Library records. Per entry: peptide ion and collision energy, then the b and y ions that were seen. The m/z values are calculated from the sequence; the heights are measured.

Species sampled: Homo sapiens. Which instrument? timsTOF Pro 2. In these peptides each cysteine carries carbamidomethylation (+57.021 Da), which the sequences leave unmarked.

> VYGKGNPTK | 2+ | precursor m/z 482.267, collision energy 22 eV
248.160 | 4 "y2",
263.139 | 11 "b2",
320.160 | 4 "b3",
345.213 | 6 "y3",
448.255 | 7 "b4",
459.256 | 4 "y4",
505.277 | 3 "b5",
516.278 | 21 "y5",
619.320 | 14 "b6",
644.373 | 6 "y6",
701.394 | 100 "y7",
716.373 | 7 "b7",
817.420 | 11 "b8",
864.457 | 44 "y8"

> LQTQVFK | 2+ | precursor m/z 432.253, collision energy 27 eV
242.150 | 73 "b2",
294.181 | 41 "y2",
343.198 | 66 "b3",
393.250 | 58 "y3",
521.308 | 57 "y4",
622.356 | 100 "y5",
750.414 | 56 "y6"

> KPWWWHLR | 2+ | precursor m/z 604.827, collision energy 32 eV
288.203 | 45 "y2",
412.234 | 48 "b3",
425.262 | 100 "y3",
611.341 | 70 "y4",
797.421 | 61 "y5",
983.500 | 66 "y6",
1080.553 | 71 "y7"

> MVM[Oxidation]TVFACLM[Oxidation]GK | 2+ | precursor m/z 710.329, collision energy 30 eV
351.170 | 43 "y3",
378.152 | 77 "b3",
479.199 | 84 "b4",
578.268 | 100 "b5",
624.284 | 60 "y5",
695.321 | 70 "y6",
842.390 | 78 "y7",
941.458 | 39 "y8",
1042.506 | 25 "y9"

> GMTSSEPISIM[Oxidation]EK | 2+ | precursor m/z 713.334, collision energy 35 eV
290.117 | 88 "b3",
623.307 | 62 "y5",
803.360 | 78 "b8",
833.444 | 68 "y7",
962.486 | 46 "y8",
1049.518 | 100 "y9",
1136.550 | 14 "y10",
1237.598 | 39 "y11"

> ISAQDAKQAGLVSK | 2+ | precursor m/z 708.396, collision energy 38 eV
586.283 | 100 "b6",
702.414 | 36 "y7",
830.509 | 86 "y8",
901.547 | 42 "y9",
913.474 | 62 "b9",
970.495 | 50 "b10",
1016.573 | 74 "y10",
1182.648 | 45 "b12"

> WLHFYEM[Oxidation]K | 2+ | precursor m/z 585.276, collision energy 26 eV
300.171 | 100 "b2",
423.191 | 36 "y3",
437.230 | 81 "b3",
584.298 | 47 "b4",
586.254 | 79 "y4",
733.323 | 25 "y5",
747.361 | 25 "b5",
870.381 | 41 "y6",
876.404 | 61 "b6",
983.466 | 71 "y7",
1023.439 | 73 "b7"

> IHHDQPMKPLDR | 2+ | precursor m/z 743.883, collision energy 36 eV
251.150 | 91 "b2",
500.283 | 100 "y4",
503.236 | 99 "b4",
628.378 | 70 "y5",
631.295 | 76 "b5",
856.471 | 66 "y7",
984.530 | 86 "y8",
1099.556 | 92 "y9",
1236.615 | 51 "y10"

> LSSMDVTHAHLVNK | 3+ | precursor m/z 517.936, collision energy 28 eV
360.224 | 49 "y3",
409.735 | 47 "y7^2+",
473.308 | 36 "y4",
509.793 | 74 "y9^2+",
540.251 | 58 "b10^2+",
610.367 | 49 "y5",
632.827 | 75 "y11^2+",
676.343 | 23 "y12^2+",
681.404 | 53 "y6",
703.348 | 67 "b13^2+",
719.859 | 100 "y13^2+",
818.463 | 41 "y7",
919.511 | 64 "y8",
1018.579 | 42 "y9",
1079.494 | 18 "b10",
1133.606 | 36 "y10"

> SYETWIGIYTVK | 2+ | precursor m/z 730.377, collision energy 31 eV
251.103 | 3 "b2",
380.145 | 53 "b3",
481.193 | 37 "b4",
510.292 | 39 "y4",
623.376 | 31 "y5",
667.272 | 37 "b5",
680.398 | 100 "y6",
780.356 | 19 "b6",
793.482 | 62 "y7",
837.378 | 30 "b7",
979.561 | 65 "y8",
1080.609 | 20 "y9",
1113.525 | 26 "b9",
1209.651 | 21 "y10",
1313.641 | 14 "b11"

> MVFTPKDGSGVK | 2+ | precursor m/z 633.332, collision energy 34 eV
303.203 | 52 "y3",
378.185 | 100 "b3",
447.256 | 63 "y5",
479.232 | 56 "b4",
562.283 | 51 "y6",
690.378 | 46 "y7",
787.431 | 50 "y8",
819.407 | 62 "b7",
876.428 | 47 "b8",
888.479 | 30 "y9",
1020.482 | 29 "b10",
1035.547 | 46 "y10",
1134.615 | 17 "y11"

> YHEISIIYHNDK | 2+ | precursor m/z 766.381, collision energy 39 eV
301.130 | 100 "b2",
376.183 | 67 "y3",
430.172 | 83 "b3",
513.242 | 78 "y4",
543.256 | 39 "b4",
630.288 | 36 "b5",
676.305 | 61 "y5",
743.372 | 28 "b6",
789.389 | 52 "y6",
856.456 | 48 "b7",
902.473 | 7 "y7",
989.505 | 35 "y8",
1019.520 | 59 "b8",
1102.589 | 63 "y9",
1156.579 | 43 "b9",
1231.632 | 8 "y10"

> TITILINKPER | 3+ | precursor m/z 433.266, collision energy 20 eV
215.139 | 16 "b2",
316.187 | 24 "b3",
378.722 | 34 "y6^2+",
401.214 | 17 "y3",
435.264 | 3 "y7^2+",
491.806 | 21 "y8^2+",
529.309 | 12 "y4",
542.330 | 100 "y9^2+",
542.355 | 15 "b5",
598.872 | 26 "y10^2+",
643.352 | 9 "y5",
756.436 | 33 "y6",
869.520 | 18 "y7"